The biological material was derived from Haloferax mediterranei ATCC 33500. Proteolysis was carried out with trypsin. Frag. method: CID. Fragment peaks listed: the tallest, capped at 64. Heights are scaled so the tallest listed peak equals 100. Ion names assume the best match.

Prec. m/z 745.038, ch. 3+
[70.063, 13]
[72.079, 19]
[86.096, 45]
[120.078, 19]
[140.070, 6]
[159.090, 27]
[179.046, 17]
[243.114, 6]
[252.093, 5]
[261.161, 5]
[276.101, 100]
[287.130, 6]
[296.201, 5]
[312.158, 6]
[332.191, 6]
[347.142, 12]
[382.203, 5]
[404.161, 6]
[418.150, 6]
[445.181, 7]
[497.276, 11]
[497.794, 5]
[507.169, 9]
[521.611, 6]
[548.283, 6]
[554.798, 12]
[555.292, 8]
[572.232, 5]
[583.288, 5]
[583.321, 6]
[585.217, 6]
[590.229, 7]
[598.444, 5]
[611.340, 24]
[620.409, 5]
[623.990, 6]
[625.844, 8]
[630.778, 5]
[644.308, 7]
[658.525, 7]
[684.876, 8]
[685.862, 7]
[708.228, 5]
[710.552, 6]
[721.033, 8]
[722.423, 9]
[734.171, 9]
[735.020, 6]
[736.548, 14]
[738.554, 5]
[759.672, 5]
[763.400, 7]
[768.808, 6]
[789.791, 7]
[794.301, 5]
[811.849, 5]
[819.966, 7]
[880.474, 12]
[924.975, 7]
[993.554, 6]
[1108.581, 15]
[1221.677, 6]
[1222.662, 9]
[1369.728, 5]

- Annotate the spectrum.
  179.046 = y1 +C[Carbamidomethyl], 276.101 = y2 +P, 347.142 = y3 +A, 507.169 = y4 +C[Carbamidomethyl], 794.301 = y6 +TW, 296.201 = b3 +VPV, 880.474 = b9, 993.554 = b10 +L, 1108.581 = b11 +D, 1221.677 = b12 +L, 763.400 = b8-H2O, 261.161 = int LF, 70.063 = immonium P, 72.079 = immonium V, 86.096 = immonium L/I, 120.078 = immonium F, 159.090 = immonium W

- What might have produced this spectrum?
  VPVEGTPTVLDLFATWC[Carbamidomethyl]APC[Carbamidomethyl], probability 0.90

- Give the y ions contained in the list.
  y1, y2, y3, y4 and y6.

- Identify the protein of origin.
  Thioredoxin (trxA, I3R404), residues 73 to 92.

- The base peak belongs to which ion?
  m/z 276.101: y2, the last 2 residues (PC), charge 1+.